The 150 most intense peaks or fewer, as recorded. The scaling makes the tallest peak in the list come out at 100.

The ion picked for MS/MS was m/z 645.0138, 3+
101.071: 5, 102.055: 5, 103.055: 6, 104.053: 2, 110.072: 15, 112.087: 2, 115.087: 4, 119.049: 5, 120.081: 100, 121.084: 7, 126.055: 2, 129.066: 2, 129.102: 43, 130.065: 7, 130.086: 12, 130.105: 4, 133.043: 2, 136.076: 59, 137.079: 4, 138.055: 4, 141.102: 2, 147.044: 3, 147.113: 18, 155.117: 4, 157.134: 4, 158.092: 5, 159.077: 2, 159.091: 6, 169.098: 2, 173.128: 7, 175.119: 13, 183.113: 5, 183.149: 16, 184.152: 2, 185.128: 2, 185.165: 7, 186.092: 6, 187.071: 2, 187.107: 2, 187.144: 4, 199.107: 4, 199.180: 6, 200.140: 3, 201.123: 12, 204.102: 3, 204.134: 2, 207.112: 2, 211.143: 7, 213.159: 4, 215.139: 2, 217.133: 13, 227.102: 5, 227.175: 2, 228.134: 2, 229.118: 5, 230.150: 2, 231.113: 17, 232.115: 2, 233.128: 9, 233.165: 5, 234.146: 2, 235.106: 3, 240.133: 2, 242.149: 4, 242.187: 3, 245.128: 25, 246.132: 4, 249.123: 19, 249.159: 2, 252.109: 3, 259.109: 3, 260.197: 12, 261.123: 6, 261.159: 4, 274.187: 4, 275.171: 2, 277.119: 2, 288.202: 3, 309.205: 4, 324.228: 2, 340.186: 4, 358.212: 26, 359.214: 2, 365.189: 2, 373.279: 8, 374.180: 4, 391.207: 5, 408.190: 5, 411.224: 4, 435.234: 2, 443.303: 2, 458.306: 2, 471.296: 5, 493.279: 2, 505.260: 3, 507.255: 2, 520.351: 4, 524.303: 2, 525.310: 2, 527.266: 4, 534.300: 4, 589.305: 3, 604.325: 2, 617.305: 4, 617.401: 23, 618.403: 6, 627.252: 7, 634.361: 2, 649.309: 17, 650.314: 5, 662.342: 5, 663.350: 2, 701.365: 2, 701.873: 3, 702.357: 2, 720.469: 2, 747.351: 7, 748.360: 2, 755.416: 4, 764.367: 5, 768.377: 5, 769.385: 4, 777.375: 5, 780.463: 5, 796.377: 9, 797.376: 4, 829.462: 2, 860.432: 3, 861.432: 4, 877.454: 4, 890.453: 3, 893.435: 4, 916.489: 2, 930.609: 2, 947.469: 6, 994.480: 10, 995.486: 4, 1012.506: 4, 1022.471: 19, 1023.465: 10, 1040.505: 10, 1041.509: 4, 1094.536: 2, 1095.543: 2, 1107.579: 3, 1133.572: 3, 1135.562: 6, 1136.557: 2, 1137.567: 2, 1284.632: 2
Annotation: y1 +K at 147.113; y2 +L at 260.197; y3 +L at 373.279; y3^2+ at 187.144; y4 +F at 520.351; y5 +P at 617.401; y5^2+ at 309.205; y6 +Y at 780.463; b2 +EF at 277.119; y1-H2O at 129.102; y1-NH3 at 130.086; y2-H2O at 242.187; b2-H2O at 259.109; b5-H2O at 649.309; b6-H2O at 796.377; b7-H2O at 893.435; b8-H2O at 1022.471; b9-H2O at 1135.562; a1 at 102.055; a2 at 249.123; int(PE-CO) at 199.107; int(LL-CO) at 199.180; int(FS-CO) at 207.112; int(FP-CO) at 217.133; int(PE) at 227.102; int(LL) at 227.175; int(YP-CO) at 233.128; int(FL-CO) at 233.165; int(FS) at 235.106; int(FP) at 245.128; int(YP) at 261.123; int(FL) at 261.159; int(PEL) at 340.186; int(PFL) at 358.212; int(FSR) at 391.207; int(YPF) at 408.190; int(PFLL) at 471.296; R-NH3 immonium at 112.087; F immonium at 120.081; Y immonium at 136.076; F immonium 13C at 121.084; y1-H2O 13C at 130.105; Y immonium 13C at 137.079; int(FP) 13C at 246.132; int(PFL) 13C at 359.214; y5 13C at 618.403; b5-H2O 13C at 650.314; b6-H2O 13C at 797.376; b9-H2O 13C at 1136.557; b9-H2O 13C2 at 1137.567
Suggested sequence: EFFSRFPELYPFLLK
ID confidence: 0.99
Molecular formula: C98H137N19O22 | Precursor mass error: +0.5 ppm | Explained intensity: 58% | Protein: tRNA (32-2'-O)-methyltransferase regulator THADA (THADA, Q6YHU6) | Measured neutral mass: 1932.020 Da | Order not shown by the fragments: E1-F2, F3-L9

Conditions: Sample from Homo sapiens. Recorded for this sample: material: primary fibroblasts; treatment: untreated control; extract: cytoplasmic fraction; method: LC-MS/MS data-dependent, Q Exactive, label-free. The protease used was trypsin. Fragmented using HCD.